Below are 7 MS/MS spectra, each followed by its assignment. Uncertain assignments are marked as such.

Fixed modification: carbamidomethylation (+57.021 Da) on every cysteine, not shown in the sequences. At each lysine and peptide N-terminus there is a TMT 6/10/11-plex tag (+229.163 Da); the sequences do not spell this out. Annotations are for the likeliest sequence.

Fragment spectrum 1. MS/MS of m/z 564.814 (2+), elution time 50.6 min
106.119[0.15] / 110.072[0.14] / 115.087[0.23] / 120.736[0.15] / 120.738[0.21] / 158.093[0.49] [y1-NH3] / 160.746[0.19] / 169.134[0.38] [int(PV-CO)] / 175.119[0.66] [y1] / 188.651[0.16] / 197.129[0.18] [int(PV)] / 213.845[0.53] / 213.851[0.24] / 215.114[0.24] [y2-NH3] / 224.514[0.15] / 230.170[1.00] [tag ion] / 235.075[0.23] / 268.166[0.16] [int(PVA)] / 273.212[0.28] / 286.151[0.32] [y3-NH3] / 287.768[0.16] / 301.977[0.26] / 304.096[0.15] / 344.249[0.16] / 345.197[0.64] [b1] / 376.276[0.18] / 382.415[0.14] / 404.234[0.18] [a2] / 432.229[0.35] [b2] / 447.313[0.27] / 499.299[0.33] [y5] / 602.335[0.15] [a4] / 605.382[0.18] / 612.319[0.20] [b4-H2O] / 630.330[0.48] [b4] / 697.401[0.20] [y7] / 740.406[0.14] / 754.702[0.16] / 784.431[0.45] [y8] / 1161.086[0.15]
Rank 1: DSPTPVAGR - leaning, 70%; or other - doubtful, 30%

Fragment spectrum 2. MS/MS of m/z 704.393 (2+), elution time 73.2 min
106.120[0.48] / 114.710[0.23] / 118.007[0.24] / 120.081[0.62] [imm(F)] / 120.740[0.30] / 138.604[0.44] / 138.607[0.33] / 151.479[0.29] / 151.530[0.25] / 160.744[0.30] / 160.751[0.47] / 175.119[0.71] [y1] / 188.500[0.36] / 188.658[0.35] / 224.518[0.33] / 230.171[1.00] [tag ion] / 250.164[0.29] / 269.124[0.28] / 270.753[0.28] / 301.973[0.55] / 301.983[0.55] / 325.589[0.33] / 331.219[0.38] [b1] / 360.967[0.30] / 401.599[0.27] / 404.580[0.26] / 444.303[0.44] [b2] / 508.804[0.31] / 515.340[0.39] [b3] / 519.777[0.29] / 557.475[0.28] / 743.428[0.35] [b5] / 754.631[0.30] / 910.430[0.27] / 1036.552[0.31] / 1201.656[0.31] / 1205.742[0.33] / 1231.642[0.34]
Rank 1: TIANNFITER - leaning, 75%; or other - doubtful, 25%

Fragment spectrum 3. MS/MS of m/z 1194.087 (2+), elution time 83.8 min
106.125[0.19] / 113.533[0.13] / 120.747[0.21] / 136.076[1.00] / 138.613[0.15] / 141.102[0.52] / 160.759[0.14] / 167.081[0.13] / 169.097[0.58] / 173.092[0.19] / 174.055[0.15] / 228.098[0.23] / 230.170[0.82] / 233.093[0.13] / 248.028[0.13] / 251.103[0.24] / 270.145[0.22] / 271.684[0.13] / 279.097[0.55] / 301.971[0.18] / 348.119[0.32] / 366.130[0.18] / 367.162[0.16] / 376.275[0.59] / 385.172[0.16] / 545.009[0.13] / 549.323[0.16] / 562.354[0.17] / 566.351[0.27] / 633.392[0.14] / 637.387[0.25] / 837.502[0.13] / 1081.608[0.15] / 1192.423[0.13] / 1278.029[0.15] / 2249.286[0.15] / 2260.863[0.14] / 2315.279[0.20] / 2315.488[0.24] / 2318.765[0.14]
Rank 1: no reliable match

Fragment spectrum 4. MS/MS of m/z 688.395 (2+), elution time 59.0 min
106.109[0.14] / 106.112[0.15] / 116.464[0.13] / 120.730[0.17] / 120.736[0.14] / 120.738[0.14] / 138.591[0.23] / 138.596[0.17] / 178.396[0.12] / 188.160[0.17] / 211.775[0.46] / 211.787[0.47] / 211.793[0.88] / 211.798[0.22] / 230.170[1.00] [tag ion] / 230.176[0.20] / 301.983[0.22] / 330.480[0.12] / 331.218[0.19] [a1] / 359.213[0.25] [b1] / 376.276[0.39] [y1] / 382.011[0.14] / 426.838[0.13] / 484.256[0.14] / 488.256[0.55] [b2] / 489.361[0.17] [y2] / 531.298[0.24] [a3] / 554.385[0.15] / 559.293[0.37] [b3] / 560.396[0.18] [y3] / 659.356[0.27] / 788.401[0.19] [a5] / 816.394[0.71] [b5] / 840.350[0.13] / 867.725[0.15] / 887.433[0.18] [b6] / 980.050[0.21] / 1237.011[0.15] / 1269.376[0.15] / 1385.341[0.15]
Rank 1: EEAQEAIK - fairly confident, 85%; or other - doubtful, 15%
Mods: only the fixed ones; Bonds covered: 6 of 7; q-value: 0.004

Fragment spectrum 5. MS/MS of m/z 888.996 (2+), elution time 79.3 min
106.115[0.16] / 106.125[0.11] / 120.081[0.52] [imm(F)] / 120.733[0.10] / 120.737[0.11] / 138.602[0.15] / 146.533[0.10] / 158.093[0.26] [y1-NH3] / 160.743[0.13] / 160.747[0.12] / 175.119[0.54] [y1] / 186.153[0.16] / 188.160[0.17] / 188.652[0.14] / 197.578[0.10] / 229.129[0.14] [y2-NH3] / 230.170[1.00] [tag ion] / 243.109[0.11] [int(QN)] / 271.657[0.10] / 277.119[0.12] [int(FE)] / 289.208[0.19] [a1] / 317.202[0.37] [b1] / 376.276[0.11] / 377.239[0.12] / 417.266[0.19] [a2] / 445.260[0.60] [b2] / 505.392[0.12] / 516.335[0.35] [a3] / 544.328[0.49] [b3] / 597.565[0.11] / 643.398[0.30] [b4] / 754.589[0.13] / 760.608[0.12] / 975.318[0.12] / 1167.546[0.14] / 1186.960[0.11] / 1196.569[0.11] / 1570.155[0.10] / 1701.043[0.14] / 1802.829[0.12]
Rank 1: SQVVVQNFEASLAR - tentative, 60%; or other - tentative, 40%

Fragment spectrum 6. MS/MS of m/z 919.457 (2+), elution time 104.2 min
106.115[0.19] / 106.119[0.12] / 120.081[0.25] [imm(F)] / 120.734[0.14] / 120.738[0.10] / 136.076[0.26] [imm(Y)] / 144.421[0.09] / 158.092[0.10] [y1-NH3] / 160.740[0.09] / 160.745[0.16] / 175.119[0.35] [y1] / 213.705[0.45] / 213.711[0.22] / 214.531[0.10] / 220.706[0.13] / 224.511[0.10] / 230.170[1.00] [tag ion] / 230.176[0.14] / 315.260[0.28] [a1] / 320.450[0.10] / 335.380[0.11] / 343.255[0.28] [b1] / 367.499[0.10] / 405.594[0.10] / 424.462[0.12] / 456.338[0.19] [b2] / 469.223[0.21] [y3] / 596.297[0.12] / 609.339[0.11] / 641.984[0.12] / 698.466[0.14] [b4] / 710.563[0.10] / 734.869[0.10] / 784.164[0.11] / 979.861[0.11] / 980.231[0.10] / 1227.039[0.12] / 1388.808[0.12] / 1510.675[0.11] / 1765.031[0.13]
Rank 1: LILEFMYDDYMR - leaning, 80%; or other - doubtful, 20%

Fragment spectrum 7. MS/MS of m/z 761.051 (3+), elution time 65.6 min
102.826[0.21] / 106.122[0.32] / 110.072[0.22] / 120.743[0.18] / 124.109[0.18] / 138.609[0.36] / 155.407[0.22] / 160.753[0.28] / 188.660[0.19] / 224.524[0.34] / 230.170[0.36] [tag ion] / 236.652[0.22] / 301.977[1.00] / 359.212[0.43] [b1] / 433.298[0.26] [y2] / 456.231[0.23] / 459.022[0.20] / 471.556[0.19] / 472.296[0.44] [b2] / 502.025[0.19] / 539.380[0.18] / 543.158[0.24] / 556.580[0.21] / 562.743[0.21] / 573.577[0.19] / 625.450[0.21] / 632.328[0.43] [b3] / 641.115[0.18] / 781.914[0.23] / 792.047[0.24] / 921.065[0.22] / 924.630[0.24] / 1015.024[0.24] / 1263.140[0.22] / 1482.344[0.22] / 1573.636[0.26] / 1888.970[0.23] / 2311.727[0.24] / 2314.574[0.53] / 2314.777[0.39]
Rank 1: EICTQGDNQLTEETGK - tentative, 40%; or other - tentative, 60%

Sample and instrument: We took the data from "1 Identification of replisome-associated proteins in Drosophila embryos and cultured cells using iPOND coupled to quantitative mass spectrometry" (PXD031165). Species: Drosophila melanogaster. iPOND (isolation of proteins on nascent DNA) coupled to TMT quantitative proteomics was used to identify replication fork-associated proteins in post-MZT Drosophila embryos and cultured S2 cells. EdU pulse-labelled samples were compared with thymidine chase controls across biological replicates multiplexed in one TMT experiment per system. Sample conditions: material: whole embryos; time: 3-5 h after egg laying (post-MZT); extract: iPOND streptavidin pull-down of EdU-labelled nascent chromatin; multiplexed conditions: EdU pulse and thymidine chase replicates. The digesting enzyme was trypsin. For these spectra the fragmentation method was HCD.